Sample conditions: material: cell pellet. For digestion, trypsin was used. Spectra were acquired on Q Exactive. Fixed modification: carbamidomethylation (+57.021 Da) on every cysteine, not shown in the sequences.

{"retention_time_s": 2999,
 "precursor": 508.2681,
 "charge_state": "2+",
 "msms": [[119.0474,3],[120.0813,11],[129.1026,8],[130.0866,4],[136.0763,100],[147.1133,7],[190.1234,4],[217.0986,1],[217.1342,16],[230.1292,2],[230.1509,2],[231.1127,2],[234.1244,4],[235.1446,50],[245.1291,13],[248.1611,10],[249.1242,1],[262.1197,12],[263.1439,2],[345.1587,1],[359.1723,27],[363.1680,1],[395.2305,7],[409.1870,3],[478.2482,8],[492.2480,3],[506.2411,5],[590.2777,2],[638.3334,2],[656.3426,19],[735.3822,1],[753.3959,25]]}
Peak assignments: 147.1133 y1; 248.1611 y2; 395.2305 y3; 656.3426 y5; 753.3959 y6; 129.1026 y1-H2O; 130.0866 y1-NH3; 230.1509 y2-H2O; 492.2480 y4-NH3; 638.3334 y5-H2O; 735.3822 y6-H2O; 245.1291 b2-H2O; 235.1446 a2; 231.1127 internal FT-H2O; 234.1244 internal FN-CO; 249.1242 internal FT; 262.1197 internal FN; 345.1587 internal NFT-H2O; 359.1723 internal PFN; 363.1680 internal NFT; 409.1870 internal FNF; 506.2411 internal PFNF; 120.0813 Imm-F; 136.0763 Imm-Y
Match: YVPFNFTK [0.99]
PTMs: none; Formula: C51H70N10O12; Calculated monoisotopic mass: 1014.5175 Da; Share of listed intensity explained: 89%; From protein: Uncharacterized protein (FUT82_14265, A0A0B7GWS4); Residues the ladder does not order: Y1-V2, F4-N5